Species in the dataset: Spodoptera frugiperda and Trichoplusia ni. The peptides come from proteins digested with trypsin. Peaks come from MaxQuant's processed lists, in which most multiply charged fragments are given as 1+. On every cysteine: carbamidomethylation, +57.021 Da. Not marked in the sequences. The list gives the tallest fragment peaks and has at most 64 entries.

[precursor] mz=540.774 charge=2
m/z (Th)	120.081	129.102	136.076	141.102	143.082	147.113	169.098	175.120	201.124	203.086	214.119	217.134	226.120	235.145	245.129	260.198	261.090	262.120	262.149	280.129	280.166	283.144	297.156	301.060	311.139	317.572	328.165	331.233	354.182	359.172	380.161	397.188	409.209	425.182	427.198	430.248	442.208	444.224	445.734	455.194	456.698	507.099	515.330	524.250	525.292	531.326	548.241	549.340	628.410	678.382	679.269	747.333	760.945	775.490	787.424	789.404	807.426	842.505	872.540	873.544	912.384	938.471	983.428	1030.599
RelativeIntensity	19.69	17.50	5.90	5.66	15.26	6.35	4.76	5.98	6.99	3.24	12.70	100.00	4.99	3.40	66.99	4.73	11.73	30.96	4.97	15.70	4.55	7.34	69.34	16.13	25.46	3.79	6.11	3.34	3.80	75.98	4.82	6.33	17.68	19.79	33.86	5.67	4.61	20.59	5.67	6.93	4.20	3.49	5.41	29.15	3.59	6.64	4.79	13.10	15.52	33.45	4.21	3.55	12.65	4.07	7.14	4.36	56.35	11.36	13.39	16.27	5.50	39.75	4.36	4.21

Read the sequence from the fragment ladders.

A precursor at m/z 540.774 with charge 2+ means a neutral mass of 1079.533 Da.

y ions: C-terminus first, starting mass water plus a proton (19.018):
y1 147.113: +128.095 = K
y2 260.198: +113.085 = L/I
y3 331.233: +71.035 = A
y5 549.340: +218.107 = a gap that could be A + F
y6 678.382: +129.042 = E
y7 807.426: +129.044 = E
y8 938.471: +131.045 = M
Last y -> MH+ (whole peptide): 142.07 = maybe A + A

In the b series, reading runs from the N-terminus and begins at a proton (1.007):
b2 143.082: +142.075 = maybe A + A
b? 679.269: +536.187 = a gap of unknown composition

Across the two ladders, b 679.269 to the complement of y 549.340: 147.06 = F
Across the two ladders, b 679.269 to the complement of y 331.233: 71.05 = A

These steps get as far as [142.075]MEEFAALK, leaving the gaps open. L is written for L/I.

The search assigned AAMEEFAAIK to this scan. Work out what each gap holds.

AA weighs 142.074, for the gap of 142.075.
The peptide's calculated mass is 1079.532 Da.

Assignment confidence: almost certain, 99%
Ion assignments: 147.113 (y1), 260.198 (y2), 331.233 (y3), 549.340 (y5), 678.382 (y6), 807.426 (y7), 938.471 (y8), 143.082 (b2), 679.269 (b6), 129.102 (y1-H2O), 789.404 (y7-H2O), 120.081 (imm F)